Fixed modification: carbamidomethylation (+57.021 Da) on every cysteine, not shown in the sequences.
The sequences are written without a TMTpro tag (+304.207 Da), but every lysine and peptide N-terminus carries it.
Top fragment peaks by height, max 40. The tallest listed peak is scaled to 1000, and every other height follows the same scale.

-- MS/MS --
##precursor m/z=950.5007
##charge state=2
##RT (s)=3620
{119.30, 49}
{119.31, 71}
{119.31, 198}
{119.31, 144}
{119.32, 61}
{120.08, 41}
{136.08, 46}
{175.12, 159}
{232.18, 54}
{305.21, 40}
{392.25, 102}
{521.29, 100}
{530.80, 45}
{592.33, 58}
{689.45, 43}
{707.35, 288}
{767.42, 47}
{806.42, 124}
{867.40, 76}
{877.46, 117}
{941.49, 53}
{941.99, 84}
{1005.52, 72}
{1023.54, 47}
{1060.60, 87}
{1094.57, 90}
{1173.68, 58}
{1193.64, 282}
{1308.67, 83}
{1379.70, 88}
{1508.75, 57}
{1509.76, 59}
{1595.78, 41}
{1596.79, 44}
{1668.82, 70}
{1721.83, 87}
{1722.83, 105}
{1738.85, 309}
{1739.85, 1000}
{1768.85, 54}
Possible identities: {"SEADVAQQFQFAVR": "99%"}
Mods: only the fixed ones
Matched intensity: 43%
Bonds covered: 9 of 13
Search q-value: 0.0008
Assigned peaks: 707.35 -> b4, 1193.64 -> y10, 175.12 -> y1, 806.42 -> b5, 877.46 -> b6, 392.25 -> b1, 521.29 -> b2, 1094.57 -> y9, 1379.70 -> y12, 941.99 -> p-NH3(2+), 1308.67 -> y11, 1005.52 -> b7, 1509.76 -> y13 isotope, 592.33 -> b3, 1508.75 -> y13, 941.49 -> p-H2O(2+), 767.42 -> y6, 1023.54 -> y8, 120.08 -> immonium F, 305.21 -> intact tag

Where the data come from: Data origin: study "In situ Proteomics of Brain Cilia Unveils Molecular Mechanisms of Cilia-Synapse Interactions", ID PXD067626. The origin of the sample is Mus musculus. The sample: extract: streptavidin-enriched biotinylated proteins. For digestion, trypsin was used. Fragmentation by HCD.